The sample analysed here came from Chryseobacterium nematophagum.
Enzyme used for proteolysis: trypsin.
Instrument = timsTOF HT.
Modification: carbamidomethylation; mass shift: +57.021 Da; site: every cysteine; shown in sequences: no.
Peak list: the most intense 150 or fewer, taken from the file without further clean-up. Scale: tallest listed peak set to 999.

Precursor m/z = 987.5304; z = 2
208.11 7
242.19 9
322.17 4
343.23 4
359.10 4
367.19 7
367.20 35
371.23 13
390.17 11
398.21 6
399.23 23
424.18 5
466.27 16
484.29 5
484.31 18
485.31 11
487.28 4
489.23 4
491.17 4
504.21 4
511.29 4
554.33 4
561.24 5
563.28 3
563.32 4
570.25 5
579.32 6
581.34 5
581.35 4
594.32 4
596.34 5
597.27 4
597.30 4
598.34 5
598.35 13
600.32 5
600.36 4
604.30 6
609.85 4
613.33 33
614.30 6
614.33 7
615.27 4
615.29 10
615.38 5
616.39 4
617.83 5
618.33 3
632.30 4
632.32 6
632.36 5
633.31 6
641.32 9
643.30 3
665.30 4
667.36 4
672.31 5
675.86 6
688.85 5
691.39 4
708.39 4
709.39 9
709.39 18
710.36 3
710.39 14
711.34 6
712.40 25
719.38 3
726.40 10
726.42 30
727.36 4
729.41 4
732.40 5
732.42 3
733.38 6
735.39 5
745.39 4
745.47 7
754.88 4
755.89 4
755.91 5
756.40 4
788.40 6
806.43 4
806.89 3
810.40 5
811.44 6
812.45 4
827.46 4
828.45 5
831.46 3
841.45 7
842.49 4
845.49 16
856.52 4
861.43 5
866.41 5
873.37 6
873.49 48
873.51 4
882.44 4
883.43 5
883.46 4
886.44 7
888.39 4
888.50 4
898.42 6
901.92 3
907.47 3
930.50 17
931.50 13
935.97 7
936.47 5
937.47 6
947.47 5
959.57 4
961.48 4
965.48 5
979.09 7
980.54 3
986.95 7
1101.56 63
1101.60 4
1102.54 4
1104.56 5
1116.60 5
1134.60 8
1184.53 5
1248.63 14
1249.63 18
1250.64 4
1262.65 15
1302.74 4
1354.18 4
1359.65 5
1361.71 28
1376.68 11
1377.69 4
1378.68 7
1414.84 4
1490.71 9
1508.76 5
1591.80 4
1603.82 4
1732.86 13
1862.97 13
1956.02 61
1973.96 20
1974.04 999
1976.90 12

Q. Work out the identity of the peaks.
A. 367.20 = y3, 466.27 = y4, 613.33 = y5, 712.40 = y6, 841.45 = y7, 1101.56 = y9, 1248.63 = y10, 1376.68 = y11, 688.85 = y11^2, 1603.82 = y13, 1732.86 = y14, 242.19 = b2, 371.23 = b3, 484.31 = b4, 598.35 = b5, 726.42 = b6, 873.49 = b7, 1262.65 = b10, 1361.71 = b11, 1359.65 = y11-NH3, 581.34 = b5-NH3, 709.39 = b6-NH3, 343.23 = a3, 845.49 = a7, 1974.04 = prec, 390.17 = internal-PYE, 489.23 = internal-PYEV, 485.31 = b4 M+1, 710.39 = b6-NH3 M+1, 1249.63 = y10 M+1, 1250.64 = y10 M+2, 1377.69 = y11 M+1

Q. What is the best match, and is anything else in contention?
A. IKELNQFPYEVFVYGK (confidence 99%)

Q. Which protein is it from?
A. Insulinase family protein (D1631_04710, A0A3M7TGE8), residues 715 to 730; number of other genes with the same peptide: 1.

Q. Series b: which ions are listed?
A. b2, b3, b4, b5, b6, b7, b10 and b11.

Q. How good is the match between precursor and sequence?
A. The theoretical value, m/z 987.5222, yields a relative error of +8.3 ppm.